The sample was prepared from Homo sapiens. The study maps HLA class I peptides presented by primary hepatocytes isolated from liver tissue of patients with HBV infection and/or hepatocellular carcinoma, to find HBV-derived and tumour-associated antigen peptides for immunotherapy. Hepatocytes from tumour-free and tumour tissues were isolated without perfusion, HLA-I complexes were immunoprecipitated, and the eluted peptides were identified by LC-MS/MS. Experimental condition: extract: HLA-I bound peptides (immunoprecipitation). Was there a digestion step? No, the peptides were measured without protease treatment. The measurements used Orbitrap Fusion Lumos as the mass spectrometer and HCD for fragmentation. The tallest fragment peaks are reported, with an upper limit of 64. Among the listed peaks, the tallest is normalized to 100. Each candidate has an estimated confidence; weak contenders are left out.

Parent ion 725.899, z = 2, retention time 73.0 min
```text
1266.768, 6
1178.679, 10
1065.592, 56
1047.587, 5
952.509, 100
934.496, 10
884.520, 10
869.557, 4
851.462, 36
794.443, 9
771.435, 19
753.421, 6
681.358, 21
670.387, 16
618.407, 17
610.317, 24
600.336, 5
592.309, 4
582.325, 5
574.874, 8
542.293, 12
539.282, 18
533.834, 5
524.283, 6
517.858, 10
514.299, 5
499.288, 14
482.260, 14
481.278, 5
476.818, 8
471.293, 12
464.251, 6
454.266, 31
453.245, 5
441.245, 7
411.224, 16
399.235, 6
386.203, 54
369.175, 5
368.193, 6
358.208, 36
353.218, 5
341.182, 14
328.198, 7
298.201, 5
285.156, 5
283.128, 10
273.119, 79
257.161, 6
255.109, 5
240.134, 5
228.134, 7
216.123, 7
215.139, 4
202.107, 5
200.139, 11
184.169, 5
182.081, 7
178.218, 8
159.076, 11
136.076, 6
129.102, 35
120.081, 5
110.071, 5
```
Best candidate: TGNLITGLAAGAKTY
P(correct): 99%
Explained intensity: 71% | Bonds covered: 13 of 14 | Neutral mass: 1449.783 Da
Identified fragments:
imm Y 136.076
b2 159.076
y1 182.081
int(AK) 200.139
int(IT) 215.139
int(NL) 228.134
b3-H2O 255.109
int(GAK) 257.161
b3 273.119
y2 283.128
int(GNL) 285.156
int(AGAK) 328.198
y7²⁺ 341.182
a4 358.208
b4-H2O 368.193
b4-NH3 369.175
b4 386.203
y3 411.224
y4-H2O 464.251
a5 471.293
b5-H2O 481.278
y4 482.260
b5 499.288
y5 539.282
b6-H2O 582.325
y6-H2O 592.309
b6 600.336
y6 610.317
y7 681.358
b8-NH3 753.421
y8 794.443
y9 851.462
y10-H2O 934.496
y10 952.509
y11-H2O 1047.587
y11 1065.592
y12 1178.679